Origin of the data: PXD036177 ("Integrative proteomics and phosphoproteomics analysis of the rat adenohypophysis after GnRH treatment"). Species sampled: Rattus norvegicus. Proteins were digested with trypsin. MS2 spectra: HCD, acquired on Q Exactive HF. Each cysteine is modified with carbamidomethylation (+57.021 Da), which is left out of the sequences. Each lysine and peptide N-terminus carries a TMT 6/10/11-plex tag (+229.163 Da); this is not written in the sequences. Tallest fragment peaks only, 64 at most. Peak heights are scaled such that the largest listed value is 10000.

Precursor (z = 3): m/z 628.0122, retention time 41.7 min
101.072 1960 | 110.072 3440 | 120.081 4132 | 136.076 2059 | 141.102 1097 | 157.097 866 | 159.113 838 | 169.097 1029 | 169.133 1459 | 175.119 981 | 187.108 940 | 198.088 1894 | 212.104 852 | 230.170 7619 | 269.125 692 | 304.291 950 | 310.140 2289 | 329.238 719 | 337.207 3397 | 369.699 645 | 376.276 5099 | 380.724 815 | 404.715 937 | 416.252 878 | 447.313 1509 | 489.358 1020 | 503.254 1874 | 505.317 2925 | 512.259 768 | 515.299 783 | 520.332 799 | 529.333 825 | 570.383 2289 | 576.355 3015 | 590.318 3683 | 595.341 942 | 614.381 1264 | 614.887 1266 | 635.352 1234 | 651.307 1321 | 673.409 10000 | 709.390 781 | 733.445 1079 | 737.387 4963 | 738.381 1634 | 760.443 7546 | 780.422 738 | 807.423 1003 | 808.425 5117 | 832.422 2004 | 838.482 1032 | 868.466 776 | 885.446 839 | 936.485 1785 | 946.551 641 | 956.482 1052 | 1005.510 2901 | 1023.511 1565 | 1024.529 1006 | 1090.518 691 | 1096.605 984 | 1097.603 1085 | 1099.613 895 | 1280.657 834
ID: LSCFAQSVSPAEK (confidence 99%)
PTMs: only the fixed ones
Molecular formula: C77[13C]8H138N18[15N]2O25S
Mass error: +4.0 ppm
Share of listed intensity explained: 59%
Bond coverage: 10 of 12
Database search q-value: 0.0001
Protein match: Fascin (Fscn1, P85845)
Neutral mass: 1881.015 Da
Residues the ladder does not order: L1-C3
Fragment annotation: {"imm(Q)": 101.072, "imm(F)": 120.081, "internal PA-CO": 141.102, "internal SV-CO": 159.113, "internal PA": 169.097, "internal SV": 187.108, "whole tag": 230.170, "y4(2+)": 337.207, "y1": 376.276, "y5(2+)": 380.724, "y2": 505.317, "y3": 576.355, "b3": 590.318, "y4": 673.409, "a4": 709.390, "b4": 737.387, "y5": 760.443, "b5": 808.425, "b6": 936.485, "y7": 946.551, "b7-H2O": 1005.510, "b7": 1023.511}